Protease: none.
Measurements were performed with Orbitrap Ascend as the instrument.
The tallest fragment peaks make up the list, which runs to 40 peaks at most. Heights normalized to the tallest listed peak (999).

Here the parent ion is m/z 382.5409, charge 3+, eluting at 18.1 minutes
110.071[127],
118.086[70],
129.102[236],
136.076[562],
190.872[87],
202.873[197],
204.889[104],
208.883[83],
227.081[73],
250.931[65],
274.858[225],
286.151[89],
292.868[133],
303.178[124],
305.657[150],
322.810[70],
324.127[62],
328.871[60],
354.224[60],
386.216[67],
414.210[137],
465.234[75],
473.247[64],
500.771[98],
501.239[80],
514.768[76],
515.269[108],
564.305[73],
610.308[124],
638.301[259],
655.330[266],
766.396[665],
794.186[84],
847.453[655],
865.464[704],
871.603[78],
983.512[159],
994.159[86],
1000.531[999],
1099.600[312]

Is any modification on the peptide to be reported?
No, none.

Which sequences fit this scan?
{"REQSHKVYV": 0.99}

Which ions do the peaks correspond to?
865.46 b(7)
766.40 b(6)
847.45 b(7)-H2O
136.08 immonium Y
638.30 b(5)
414.21 b(3)
110.07 immonium H
610.31 a(5)
286.15 b(2)
501.24 b(4)
514.77 b(8)++
118.09 y(1)
386.22 a(3)
473.25 a(4)